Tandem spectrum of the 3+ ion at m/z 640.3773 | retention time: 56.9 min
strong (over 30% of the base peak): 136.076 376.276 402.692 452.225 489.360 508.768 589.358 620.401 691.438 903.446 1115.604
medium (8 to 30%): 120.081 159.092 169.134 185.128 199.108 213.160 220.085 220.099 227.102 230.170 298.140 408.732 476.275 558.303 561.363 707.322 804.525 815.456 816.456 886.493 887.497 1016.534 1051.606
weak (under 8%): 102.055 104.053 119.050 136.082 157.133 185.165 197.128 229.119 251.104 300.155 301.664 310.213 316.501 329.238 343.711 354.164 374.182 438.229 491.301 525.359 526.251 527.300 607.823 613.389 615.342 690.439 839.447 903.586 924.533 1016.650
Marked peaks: 376.276: y1 +K[+229.1629], 489.360: y2 +L, 620.401: y3 +M, 691.438: y4 +A, 804.525: y5 +L, 903.586: y6 +V, 707.322: b4, 903.446: b6 +PV, 1016.534: b7 +I, 1115.604: b8 +V, 839.447: b6-CH4SO, 1051.606: b8-CH4SO, 310.213: PVI internal, 102.055: Imm-E, 104.053: Imm-M, 230.170: intact tag
Candidate sequences:
* [+229.1629]-M[+15.9949]SNEPVIVLAMLK[+229.1629], 99%
Calculated monoisotopic mass: 1918.1037 Da; Cleavages seen: 8 of 12; Measured neutral mass: 1918.110 Da; Residues the ladder does not order: M1-E4, P5-V6

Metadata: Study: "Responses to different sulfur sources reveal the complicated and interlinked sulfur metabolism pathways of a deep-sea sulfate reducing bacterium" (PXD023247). The sample was sourced from Oceanidesulfovibrio marinus. Sample details: run type: fraction series; strain: CS1; material: cells. Protein digestion was performed with trypsin. MS/MS on Q Exactive Plus, fragmentation by HCD.